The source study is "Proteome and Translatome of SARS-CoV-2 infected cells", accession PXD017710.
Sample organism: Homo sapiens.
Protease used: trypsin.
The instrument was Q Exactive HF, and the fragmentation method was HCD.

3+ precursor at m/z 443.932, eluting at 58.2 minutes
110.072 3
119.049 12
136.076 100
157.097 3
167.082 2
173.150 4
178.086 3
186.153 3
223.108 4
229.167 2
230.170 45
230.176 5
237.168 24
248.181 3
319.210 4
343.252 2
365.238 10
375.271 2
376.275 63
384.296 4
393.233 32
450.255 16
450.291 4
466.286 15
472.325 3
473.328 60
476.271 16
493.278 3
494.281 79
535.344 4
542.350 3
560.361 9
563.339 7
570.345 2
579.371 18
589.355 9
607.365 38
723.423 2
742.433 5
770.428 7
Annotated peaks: {"376.275": "y(1) +K[TMT6plex]", "473.328": "y(2) +P", "237.168": "y(2)²⁺", "560.361": "y(3) +S", "723.423": "y(4) +Y", "393.233": "b(1) +[TMT6plex]-Y", "494.281": "b(2) +T", "607.365": "b(3) +I", "770.428": "b(4) +Y", "542.350": "y(3)-H2O", "476.271": "b(2)-H2O", "589.355": "b(3)-H2O", "365.238": "a(1)", "466.286": "a(2)", "579.371": "a(3)", "742.433": "a(4)", "136.076": "Y immonium", "230.170": "tag ion"}
Ranked matches:
#1 [TMT6plex]-YTIYSPK[TMT6plex], probability 99%
Mods: a TMT 6/10/11-plex tag on the N-terminus and a TMT 6/10/11-plex tag on K7; Formula: C58[13C]8H102N10[15N]2O16; Theoretical neutral mass: 1328.7746 Da; Explained intensity: 85%; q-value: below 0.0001; Source protein: Leucine--tRNA ligase, cytoplasmic (LARS1, Q9P2J5); Species: Homo sapiens